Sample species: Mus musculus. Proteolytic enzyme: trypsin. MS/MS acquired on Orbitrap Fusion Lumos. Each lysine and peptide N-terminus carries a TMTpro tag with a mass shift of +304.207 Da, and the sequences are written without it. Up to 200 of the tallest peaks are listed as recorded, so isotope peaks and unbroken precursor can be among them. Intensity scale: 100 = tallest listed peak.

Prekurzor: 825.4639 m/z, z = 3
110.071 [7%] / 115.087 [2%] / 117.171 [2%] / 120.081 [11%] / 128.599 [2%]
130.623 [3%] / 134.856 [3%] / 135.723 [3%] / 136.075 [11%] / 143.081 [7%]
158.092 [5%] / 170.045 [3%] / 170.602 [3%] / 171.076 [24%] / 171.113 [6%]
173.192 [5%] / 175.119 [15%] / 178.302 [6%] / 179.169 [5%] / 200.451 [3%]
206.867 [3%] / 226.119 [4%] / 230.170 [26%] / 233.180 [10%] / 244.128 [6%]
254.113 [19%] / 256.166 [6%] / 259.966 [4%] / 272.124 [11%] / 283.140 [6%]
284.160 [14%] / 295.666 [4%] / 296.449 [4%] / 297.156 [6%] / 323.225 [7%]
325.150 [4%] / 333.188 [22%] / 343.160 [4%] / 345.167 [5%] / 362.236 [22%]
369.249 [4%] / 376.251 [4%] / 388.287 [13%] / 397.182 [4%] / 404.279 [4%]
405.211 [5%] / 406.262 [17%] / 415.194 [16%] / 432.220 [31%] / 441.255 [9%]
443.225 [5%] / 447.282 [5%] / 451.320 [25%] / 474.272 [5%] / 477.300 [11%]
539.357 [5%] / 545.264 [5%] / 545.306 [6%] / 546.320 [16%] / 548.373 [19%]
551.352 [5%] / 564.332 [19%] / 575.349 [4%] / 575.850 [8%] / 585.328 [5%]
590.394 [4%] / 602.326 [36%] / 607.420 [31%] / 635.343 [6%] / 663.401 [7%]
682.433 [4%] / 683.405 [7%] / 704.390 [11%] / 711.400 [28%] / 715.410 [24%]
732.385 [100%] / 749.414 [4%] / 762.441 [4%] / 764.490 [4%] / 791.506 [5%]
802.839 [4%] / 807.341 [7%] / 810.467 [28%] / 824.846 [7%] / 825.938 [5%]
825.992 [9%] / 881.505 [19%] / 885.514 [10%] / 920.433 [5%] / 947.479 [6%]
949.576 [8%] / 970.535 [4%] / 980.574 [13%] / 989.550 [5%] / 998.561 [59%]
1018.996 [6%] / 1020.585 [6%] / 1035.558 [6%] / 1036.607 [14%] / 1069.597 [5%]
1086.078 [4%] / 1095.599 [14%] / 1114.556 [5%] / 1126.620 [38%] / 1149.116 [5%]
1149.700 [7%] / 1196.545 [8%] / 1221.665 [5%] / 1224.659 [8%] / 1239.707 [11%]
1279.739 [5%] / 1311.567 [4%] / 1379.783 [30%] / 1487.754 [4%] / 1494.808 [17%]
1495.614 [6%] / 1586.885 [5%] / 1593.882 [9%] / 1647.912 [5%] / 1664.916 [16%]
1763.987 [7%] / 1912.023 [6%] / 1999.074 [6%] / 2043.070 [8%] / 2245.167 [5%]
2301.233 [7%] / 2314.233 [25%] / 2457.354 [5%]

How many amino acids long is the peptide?
Residues: 18.

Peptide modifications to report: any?
Modifications to report: none.

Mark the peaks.
607.420 y2; 1379.783 y10; 810.467 b5; 711.400 b4; 451.320 y1; 881.505 b6; 564.332 b3; 1494.808 y11; 406.262 b1; 546.320 b3-18; 1664.916 y13; 1036.607 y7; 1095.599 b8; 980.574 b7; 477.300 b2; 120.081 immonium F; 1593.882 y12; 949.576 y6; 683.405 a4; 1763.987 y14; 1149.700 y8; 405.211 internal ASFV; 590.394 y2-17; 762.441 y4-17; 575.349 y8^2+; 343.160 internal GLGD

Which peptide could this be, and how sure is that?
TASFVAVDTELSGLGDRK [0.99]

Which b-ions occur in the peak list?
b1, b2, b3, b4, b5, b6, b7 and b8.